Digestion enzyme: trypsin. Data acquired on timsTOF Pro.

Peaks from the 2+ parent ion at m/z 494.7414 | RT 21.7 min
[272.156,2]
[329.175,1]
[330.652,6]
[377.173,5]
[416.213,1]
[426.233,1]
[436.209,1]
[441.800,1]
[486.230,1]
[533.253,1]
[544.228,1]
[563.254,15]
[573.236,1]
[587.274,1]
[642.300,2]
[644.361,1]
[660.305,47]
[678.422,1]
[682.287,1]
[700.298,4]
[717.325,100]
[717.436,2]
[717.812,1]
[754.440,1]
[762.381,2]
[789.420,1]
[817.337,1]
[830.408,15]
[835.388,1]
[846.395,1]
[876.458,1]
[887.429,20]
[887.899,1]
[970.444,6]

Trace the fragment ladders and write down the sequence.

The neutral mass of the precursor (m/z 494.7414, 2+) is 987.468 Da.

y series, read from the C-terminus, starting from water plus a proton (19.018):
y? 377.173: +358.155 = a stretch of undetermined residues
y? 563.254: +186.081 = W
y? 660.305: +97.051 = P
y? 717.325: +57.020 = G
y? 830.408: +113.083 = L/I
y? 887.429: +57.021 = G
Subtract the last y ion from the whole peptide (MH+): 101.05 = T

b-ion ladder, read starting at the N-terminus, from a single proton (1.007):
b? 272.156: +271.149 = a stretch of undetermined residues
b? 329.175: +57.019 = G
b? 426.233: +97.058 = P

What the steps support is TGLGPW[358.155]; they leave the rest open. Any L could be I.

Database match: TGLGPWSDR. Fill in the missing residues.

358.155 = SDR (calculated 358.160)
Whole peptide: calculated 987.477 Da, measured 987.468.

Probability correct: 99%
Assignments: 272.156 b3 | 329.175 b4 | 330.652 y5 2+ | 377.173 y3 | 426.233 b5 | 486.230 p-NH3 2+ | 563.254 y4 | 642.300 y5-H2O | 660.305 y5 | 700.298 y6-NH3 | 717.325 y6 | 830.408 y7 | 887.429 y8